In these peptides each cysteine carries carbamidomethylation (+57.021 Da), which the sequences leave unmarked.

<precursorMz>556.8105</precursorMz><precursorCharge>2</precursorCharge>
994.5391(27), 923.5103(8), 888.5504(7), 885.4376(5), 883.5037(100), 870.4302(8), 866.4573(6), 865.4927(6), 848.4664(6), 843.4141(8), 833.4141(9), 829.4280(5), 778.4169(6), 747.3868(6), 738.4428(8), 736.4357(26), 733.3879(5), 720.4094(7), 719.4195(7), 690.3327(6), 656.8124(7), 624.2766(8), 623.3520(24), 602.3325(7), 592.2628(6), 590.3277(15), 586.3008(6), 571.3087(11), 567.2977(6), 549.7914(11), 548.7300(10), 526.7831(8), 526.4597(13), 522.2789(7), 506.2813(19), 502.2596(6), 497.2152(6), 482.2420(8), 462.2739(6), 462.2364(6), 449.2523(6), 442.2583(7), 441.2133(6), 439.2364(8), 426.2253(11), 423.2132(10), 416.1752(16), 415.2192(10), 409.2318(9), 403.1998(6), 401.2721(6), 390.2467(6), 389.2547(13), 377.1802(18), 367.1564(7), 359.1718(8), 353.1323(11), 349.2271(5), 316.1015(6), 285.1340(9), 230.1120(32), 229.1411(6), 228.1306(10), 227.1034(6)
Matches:
1. TQFLSFNKK	almost certain
Mods: none | Elemental formula: C52H81N13O14 | Theoretical neutral mass: 1111.6026 Da | Mass error: +3.5 ppm | Neutral mass: 1111.606 Da
Labelled peaks:
994.5391(27) "y8-NH3", 923.5103(8) "unassigned", 888.5504(7) "unassigned", 885.4376(5) "unassigned", 883.5037(100) "y7", 870.4302(8) "unassigned", 866.4573(6) "unassigned", 865.4927(6) "y7-H2O", 848.4664(6) "unassigned", 843.4141(8) "unassigned", 833.4141(9) "unassigned", 829.4280(5) "unassigned", 778.4169(6) "unassigned", 747.3868(6) "unassigned", 738.4428(8) "unassigned", 736.4357(26) "y6", 733.3879(5) "unassigned", 720.4094(7) "unassigned", 719.4195(7) "y6-NH3", 690.3327(6) "unassigned", 656.8124(7) "unassigned", 624.2766(8) "unassigned", 623.3520(24) "y5", 602.3325(7) "unassigned", 592.2628(6) "unassigned", 590.3277(15) "unassigned", 586.3008(6) "unassigned", 571.3087(11) "unassigned", 567.2977(6) "unassigned", 549.7914(11) "unassigned", 548.7300(10) "unassigned", 526.7831(8) "unassigned", 526.4597(13) "unassigned", 522.2789(7) "unassigned", 506.2813(19) "y8 2+", 502.2596(6) "unassigned", 497.2152(6) "unassigned", 482.2420(8) "unassigned", 462.2739(6) "unassigned", 462.2364(6) "int. LSFN", 449.2523(6) "unassigned", 442.2583(7) "y7 2+", 441.2133(6) "unassigned", 439.2364(8) "unassigned", 426.2253(11) "unassigned", 423.2132(10) "unassigned", 416.1752(16) "unassigned", 415.2192(10) "unassigned", 409.2318(9) "unassigned", 403.1998(6) "unassigned", 401.2721(6) "unassigned", 390.2467(6) "unassigned", 389.2547(13) "y3", 377.1802(18) "b3", 367.1564(7) "unassigned", 359.1718(8) "b3-H2O", 353.1323(11) "unassigned", 349.2271(5) "unassigned", 316.1015(6) "unassigned", 285.1340(9) "unassigned", 230.1120(32) "b2", 229.1411(6) "unassigned", 228.1306(10) "unassigned", 227.1034(6) "unassigned"

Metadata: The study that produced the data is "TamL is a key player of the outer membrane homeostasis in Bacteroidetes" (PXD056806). The sample comes from Flavobacterium johnsoniae. Conditions of this sample: medium: CYE medium. Digestion: trypsin. Measurements were performed with timsTOF Pro as the instrument.